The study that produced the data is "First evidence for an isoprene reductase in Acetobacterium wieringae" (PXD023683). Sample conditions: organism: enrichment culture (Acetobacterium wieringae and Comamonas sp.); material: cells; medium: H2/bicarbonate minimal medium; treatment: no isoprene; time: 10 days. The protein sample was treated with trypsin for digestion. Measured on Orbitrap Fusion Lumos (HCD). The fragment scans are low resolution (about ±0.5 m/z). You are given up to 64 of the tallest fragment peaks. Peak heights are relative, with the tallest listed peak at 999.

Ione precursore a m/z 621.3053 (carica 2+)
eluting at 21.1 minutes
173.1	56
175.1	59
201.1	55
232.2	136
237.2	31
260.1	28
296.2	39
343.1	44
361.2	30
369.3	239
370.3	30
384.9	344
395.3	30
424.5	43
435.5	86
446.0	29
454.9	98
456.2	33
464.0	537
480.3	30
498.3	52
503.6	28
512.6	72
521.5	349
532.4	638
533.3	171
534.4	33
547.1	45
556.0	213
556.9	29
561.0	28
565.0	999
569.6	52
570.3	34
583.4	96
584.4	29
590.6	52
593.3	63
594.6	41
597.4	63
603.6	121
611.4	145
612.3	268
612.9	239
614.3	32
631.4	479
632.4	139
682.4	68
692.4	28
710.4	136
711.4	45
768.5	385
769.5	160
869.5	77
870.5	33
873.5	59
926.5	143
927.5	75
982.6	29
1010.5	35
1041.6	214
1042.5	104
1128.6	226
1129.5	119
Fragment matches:
- y1 +R, 175.1
- y2 +G, 232.2
- y3 +H, 369.3
- y4 +Y, 532.4
- y5 +V, 631.4
- y6 +H, 768.5
- y6++, 384.9
- y7 +T, 869.5
- y7++, 435.5
- y8 +G, 926.5
- y8++, 464.0
- y9 +D, 1041.6
- y9++, 521.5
- y10 +S, 1128.6
- y10++, 565.0
- b2 +IS, 201.1
- b6, 611.4
- b7 +V, 710.4
- b8 +Y, 873.5
- b9 +H, 1010.5
- y5-NH3, 614.3
- y8-H2O++, 454.9
- y10-H2O++, 556.0
- b5-H2O, 456.2
- b6-H2O, 593.3
- b7-H2O, 692.4
- a2, 173.1
- a6, 583.4
- a7, 682.4
- a9, 982.6
- precursor-H2O++, 612.3
- y3 isotope, 370.3
- y4 isotope, 533.3
- y5 isotope, 632.4
- b7 isotope, 711.4
- y6 isotope, 769.5
- y7 isotope, 870.5
- y8 isotope, 927.5
- y9 isotope, 1042.5
- y10 isotope, 1129.5
Interpretation: ISDGTHVYHGR
Est. probability: 99%
Modifications: none; Formula: C53H80N18O17; Mass error: +0.9 ppm; Matched intensity: 86%; Bond coverage: 10 of 10; Measured neutral mass: 1240.596 Da; Order not fixed by the main ion series: none